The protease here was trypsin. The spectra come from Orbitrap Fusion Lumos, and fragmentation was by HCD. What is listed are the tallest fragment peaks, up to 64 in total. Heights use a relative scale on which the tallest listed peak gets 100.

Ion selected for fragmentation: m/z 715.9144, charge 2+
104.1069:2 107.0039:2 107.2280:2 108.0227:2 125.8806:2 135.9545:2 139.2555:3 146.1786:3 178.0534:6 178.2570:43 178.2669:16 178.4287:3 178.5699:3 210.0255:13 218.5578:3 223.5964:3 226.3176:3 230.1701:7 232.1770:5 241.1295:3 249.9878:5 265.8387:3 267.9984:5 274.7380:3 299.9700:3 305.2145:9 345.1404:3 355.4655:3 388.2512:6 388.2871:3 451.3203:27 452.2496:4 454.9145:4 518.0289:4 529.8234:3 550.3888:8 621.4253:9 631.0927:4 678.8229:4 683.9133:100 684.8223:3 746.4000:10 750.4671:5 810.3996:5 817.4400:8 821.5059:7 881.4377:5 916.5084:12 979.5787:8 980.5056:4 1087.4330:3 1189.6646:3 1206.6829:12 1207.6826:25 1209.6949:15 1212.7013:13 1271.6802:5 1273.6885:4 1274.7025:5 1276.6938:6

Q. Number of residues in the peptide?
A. Residue count: 8.

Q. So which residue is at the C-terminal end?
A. Lysine [K].

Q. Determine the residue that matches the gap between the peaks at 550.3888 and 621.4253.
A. Taking the difference yields 71.0365, in agreement with alanine (A), residue mass 71.0371.

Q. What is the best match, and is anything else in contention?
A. (+304.21)-M(+15.99)SAAEAVK(+304.21)
Match probability: 0.99

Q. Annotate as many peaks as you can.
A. 305.21: whole tag, 451.32: y1, 452.25: b1, 550.39: y2, 621.43: y3, 683.91: parent-CH4SO++, 746.40: b5-CH4SO, 750.47: y4, 810.40: b5, 817.44: b6-CH4SO, 821.51: y5, 881.44: b6, 916.51: b7-CH4SO, 979.58: y7, 980.51: b7

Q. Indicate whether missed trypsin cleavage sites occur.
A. Count: 0.

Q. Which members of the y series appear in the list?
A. y1, y2, y3, y4, y5 and y7.